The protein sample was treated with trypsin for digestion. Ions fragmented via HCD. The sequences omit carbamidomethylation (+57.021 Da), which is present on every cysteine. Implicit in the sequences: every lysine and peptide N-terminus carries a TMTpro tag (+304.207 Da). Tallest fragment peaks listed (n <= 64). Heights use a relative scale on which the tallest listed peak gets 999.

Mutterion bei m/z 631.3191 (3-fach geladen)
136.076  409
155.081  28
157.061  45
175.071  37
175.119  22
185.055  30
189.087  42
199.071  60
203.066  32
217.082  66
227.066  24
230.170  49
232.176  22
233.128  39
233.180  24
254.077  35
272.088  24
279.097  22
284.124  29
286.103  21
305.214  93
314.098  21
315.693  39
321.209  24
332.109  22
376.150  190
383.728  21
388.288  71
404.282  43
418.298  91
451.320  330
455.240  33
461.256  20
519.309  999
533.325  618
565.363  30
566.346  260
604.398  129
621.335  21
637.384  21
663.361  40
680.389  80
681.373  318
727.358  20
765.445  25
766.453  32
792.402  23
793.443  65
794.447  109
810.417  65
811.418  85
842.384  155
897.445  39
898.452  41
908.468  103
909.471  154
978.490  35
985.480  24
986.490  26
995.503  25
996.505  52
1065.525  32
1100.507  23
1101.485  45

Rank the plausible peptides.
1) LDPYDSSEDDK - high, 99%

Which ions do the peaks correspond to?
451.320 = y1, 566.346 = y2, 681.373 = y3, 810.417 = y4, 897.445 = y5, 418.298 = b1, 533.325 = b2, 793.443 = b4, 908.468 = b5, 995.503 = b6, 663.361 = y3-H2O, 792.402 = y4-H2O, 765.445 = a4, 157.061 = internal SS-H2O, 175.071 = internal SS, 185.055 = internal DS-H2O, 189.087 = internal SE-CO, 199.071 = internal SE-H2O, 203.066 = internal DS, 217.082 = internal SE, 279.097 = internal YD, 314.098 = internal SED-H2O, 332.109 = internal SED, 376.150 = internal DPY, 136.076 = imm Y, 305.214 = cleaved tag, 898.452 = y5 M+1